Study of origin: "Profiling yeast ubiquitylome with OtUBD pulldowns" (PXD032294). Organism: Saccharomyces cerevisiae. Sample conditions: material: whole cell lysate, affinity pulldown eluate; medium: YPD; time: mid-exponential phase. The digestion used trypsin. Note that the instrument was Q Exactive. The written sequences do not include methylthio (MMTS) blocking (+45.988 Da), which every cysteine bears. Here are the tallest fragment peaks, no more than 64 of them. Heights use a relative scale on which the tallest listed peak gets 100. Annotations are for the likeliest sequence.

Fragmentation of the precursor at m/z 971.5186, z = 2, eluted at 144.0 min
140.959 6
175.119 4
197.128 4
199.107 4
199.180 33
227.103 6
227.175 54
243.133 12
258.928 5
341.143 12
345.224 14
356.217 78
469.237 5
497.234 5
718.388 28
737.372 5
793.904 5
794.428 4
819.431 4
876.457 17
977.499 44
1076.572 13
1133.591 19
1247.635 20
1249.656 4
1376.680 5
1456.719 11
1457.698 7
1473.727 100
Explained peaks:
175.119  y1
199.107  internal-TP
199.180  a2
227.103  internal-PE
227.175  b2
243.133  internal-LE
341.143  internal-PEN
345.224  y3
356.217  b3
497.234  internal-PENGV
718.388  y6
737.372  y14(2+)
793.904  y15(2+)
819.431  y7
876.457  y8
977.499  y9
1076.572  y10
1133.591  y11
1247.635  y12
1376.680  y13
1473.727  y14
Suggested sequence: ILELPENGVTGTPFEGLR
Confidence: 0.99
PTMs: none
Elemental formula: C87H140N22O28
Error: +1.0 ppm
Intensity explained: 91%
Backbone bonds with an ion: 13 of 17
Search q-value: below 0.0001
Protein match: Arrestin-related trafficking adapter 5 (ART5, P53244)
Location: 177-194
Measured neutral mass: 1941.023 Da
Residues whose order the peaks leave open: P13-E15, G16-L17